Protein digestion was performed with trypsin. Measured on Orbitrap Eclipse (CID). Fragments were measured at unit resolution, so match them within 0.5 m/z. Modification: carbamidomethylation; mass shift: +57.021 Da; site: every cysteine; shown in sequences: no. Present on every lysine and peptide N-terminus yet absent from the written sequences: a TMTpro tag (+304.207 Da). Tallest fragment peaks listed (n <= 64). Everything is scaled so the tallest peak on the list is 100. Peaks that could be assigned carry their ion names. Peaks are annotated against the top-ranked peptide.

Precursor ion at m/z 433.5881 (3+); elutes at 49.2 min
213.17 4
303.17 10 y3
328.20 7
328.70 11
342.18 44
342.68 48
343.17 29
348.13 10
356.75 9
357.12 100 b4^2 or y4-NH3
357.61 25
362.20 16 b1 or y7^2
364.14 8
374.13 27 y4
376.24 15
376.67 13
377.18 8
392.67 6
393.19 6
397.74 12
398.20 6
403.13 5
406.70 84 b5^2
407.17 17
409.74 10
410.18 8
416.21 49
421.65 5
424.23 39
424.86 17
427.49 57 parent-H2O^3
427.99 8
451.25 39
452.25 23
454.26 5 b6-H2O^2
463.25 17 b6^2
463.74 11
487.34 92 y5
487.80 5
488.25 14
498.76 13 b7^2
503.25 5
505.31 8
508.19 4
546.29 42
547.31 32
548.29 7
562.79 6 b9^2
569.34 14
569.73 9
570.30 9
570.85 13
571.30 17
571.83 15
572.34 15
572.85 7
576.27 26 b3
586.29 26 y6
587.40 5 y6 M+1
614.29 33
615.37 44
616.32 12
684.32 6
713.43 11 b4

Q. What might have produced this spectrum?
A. GVDHVLAGAR
Assignment confidence: 99%
Other candidates: -

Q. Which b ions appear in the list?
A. b3, b4, b5, b6, b7 and b9.

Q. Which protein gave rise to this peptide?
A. Polymerase nucleotidyl transferase domain-containing protein (KY5_1927c, A0A291Q626), residues 224 to 233.